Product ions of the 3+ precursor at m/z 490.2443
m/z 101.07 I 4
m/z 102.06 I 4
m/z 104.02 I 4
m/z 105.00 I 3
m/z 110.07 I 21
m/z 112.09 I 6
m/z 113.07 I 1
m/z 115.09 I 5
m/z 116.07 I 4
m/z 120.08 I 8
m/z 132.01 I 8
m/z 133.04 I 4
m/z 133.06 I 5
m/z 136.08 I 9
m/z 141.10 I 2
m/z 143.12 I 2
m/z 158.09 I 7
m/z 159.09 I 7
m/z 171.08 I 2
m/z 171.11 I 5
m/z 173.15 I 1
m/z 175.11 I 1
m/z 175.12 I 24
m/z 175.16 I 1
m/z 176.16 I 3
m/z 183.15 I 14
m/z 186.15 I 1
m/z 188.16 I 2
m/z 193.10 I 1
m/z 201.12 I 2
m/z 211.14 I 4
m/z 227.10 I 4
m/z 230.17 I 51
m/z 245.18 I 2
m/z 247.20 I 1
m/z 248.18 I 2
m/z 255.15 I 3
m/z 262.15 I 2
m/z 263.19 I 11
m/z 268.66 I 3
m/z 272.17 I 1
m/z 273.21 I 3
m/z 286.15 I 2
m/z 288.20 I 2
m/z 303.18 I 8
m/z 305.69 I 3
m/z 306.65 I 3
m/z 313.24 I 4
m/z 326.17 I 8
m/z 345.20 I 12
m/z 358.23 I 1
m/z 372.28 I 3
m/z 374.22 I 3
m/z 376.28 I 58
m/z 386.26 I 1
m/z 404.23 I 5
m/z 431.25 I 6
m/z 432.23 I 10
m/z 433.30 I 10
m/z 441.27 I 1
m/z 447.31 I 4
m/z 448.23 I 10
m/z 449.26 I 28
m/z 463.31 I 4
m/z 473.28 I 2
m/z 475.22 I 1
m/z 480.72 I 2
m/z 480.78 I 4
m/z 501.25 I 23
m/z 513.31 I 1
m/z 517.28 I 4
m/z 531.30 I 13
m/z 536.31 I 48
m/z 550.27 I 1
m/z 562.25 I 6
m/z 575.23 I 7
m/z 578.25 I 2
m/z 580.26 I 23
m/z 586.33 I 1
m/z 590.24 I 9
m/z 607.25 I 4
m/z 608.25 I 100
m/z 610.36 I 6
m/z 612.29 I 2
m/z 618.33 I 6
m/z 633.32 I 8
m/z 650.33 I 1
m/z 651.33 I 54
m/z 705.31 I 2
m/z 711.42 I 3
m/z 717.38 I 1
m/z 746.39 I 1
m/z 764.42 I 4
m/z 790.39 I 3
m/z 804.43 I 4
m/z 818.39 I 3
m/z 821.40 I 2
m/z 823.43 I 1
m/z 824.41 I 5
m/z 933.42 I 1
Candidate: no confident match

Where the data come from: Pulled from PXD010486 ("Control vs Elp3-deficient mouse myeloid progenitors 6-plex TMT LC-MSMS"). Source organism: Mus musculus. The sample: material: bone marrow myeloid progenitor cells (Lineage- Sca1- Kit+); genotypes mixed: control (Elp3 floxed) and Elp3-deficient (Elp3 floxed vav-iCre), 3 each. Cleavage enzyme: trypsin. Measurements were performed with Q Exactive as the instrument.